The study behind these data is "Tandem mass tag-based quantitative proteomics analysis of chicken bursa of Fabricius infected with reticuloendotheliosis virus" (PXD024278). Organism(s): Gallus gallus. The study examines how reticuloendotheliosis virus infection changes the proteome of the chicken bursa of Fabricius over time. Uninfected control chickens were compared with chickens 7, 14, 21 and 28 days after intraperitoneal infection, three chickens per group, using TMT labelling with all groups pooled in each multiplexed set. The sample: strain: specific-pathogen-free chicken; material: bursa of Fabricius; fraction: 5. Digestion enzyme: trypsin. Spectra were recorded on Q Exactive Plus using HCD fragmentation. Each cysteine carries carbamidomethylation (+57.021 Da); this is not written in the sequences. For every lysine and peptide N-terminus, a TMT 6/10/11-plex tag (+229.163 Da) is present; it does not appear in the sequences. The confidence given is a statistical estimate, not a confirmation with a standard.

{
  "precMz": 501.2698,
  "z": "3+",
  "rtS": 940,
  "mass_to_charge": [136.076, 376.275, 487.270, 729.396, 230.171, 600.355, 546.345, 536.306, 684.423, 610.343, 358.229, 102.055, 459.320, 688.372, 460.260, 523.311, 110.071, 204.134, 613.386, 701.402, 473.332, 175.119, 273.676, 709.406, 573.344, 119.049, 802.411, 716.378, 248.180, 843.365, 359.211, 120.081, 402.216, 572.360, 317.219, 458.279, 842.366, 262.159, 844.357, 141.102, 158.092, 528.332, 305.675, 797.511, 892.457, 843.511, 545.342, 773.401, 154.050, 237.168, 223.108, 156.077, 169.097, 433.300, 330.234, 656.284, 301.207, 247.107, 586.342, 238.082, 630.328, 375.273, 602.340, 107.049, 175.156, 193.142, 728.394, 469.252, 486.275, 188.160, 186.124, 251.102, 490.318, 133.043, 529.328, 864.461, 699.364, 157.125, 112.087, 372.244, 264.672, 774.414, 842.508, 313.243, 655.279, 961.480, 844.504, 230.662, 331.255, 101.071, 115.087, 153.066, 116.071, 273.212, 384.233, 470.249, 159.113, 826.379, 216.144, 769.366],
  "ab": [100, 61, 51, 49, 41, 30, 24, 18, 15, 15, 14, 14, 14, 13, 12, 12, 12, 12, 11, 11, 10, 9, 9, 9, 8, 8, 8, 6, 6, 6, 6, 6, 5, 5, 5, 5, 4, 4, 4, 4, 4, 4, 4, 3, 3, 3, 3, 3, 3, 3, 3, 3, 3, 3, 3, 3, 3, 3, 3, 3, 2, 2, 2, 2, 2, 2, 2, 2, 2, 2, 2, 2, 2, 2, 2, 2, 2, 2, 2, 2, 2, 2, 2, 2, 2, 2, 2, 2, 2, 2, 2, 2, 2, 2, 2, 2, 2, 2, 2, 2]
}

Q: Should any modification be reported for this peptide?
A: Yes, the peptide is modified: oxidation on M7.

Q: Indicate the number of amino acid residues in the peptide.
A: Its length is 8 residues.

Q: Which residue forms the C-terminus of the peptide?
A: It is lysine (K).

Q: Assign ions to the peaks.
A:
101.071,imm(Q)
102.055,imm(E)
136.076,imm(Y)
223.108,internal YS-CO
230.171,tag ion
251.102,internal YS
262.159,y2²⁺
273.676,y3-CH4SO²⁺
305.675,y3²⁺
330.234,a1
358.229,b1
376.275,y1
470.249,b2-NH3
487.270,b2
523.311,y2
546.345,y3-CH4SO
572.360,a3
600.355,b3
610.343,y3
701.402,a4
709.406,y4-CH4SO
729.396,b4
773.401,y4
864.461,a5
892.457,b5
961.480,b6-H2O

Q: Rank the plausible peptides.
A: QELEYSM[Oxidation]K (99%)

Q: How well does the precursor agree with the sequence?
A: The theoretical value, m/z 501.2706, yields a relative error of -1.6 ppm.

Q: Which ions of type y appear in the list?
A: y1, y2, y3 and y4.

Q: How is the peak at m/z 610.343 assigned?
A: The signal at m/z 610.343 is annotated y3: the last 3 residues (SMK), charge 1+.